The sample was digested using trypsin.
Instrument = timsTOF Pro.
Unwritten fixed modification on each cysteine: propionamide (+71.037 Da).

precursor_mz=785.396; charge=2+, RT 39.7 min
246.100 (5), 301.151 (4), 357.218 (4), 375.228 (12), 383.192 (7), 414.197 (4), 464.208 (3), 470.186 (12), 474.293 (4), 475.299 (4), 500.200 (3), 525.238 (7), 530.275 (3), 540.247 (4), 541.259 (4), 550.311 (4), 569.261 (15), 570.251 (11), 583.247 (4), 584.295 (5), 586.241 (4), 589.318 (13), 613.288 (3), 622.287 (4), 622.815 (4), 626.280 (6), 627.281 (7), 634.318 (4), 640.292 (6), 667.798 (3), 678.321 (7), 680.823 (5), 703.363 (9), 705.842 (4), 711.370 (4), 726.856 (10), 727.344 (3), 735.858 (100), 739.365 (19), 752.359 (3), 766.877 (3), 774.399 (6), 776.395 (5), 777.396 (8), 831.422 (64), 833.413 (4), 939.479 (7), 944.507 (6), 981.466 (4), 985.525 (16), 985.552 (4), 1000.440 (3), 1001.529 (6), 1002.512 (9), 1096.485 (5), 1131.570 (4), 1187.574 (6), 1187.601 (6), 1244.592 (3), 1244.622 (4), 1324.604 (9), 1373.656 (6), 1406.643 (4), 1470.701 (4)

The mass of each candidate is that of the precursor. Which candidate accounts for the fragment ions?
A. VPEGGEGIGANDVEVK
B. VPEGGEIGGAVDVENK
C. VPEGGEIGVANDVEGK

Candidate A.

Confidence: confident
Explained peaks: y3-H2O 357.218 | y3 375.228 | b4 383.192 | internal PEGGE 470.186 | y4 474.293 | a6 541.259 | b6 569.261 | y5 589.318 | y13^2 622.815 | b7 626.280 | y14-H2O^2 678.321 | y6 703.363 | a8 711.370 | y15-H2O^2 726.856 | y15-NH3^2 727.344 | y15^2 735.858 | b8 739.365 | y7 774.399 | prec-H2O^2 776.395 | y8 831.422 | y9 944.507 | b11 981.466 | y10 1001.529 | b12 1096.485 | y12 1187.601 | y13 1244.622 | b14 1324.604 | y14 1373.656 | b15-NH3 1406.643 | y15 1470.701